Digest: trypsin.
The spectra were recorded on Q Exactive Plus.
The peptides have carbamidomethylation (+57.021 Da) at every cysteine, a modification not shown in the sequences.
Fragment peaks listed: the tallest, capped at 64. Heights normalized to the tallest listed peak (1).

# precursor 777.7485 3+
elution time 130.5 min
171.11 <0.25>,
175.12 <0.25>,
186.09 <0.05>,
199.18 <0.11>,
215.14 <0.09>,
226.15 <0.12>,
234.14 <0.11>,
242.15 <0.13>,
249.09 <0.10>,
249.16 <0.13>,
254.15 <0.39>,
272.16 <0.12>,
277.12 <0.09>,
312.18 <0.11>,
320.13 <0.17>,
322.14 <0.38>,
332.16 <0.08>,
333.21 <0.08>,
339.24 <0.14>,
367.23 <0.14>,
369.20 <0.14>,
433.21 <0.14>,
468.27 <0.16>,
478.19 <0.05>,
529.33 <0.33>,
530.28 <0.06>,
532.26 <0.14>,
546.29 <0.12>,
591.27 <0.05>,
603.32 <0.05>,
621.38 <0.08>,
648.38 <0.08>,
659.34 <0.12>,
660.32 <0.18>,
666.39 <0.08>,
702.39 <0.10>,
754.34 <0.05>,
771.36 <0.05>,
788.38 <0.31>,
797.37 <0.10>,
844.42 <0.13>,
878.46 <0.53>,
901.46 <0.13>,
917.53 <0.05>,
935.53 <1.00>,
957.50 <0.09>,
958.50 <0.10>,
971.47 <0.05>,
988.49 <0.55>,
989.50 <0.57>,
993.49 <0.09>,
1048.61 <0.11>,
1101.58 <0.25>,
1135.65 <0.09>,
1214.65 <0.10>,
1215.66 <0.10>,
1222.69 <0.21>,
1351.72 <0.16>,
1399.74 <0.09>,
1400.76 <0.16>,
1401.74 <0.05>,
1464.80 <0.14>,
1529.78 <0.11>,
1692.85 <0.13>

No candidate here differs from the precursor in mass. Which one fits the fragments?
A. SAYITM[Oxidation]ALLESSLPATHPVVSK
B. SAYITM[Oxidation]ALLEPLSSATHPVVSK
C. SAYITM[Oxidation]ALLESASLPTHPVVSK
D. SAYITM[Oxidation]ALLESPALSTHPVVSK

A, peptide SAYITM[Oxidation]ALLESSLPATHPVVSK.

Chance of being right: 0.99
Fragment annotation:
ion	m/z
y2	234.14
internal-TM[Oxidation]A	320.13
b3	322.14
internal-M[Oxidation]AL	332.16
y3	333.21
internal-ITM[Oxidation]A	433.21
y9²⁺	468.27
y5	529.33
y12-NH3²⁺	603.32
y6-H2O	648.38
y6	666.39
b7	754.34
y9	935.53
y10	1048.61
y11	1135.65
y12	1222.69
y13	1351.72
y14	1464.80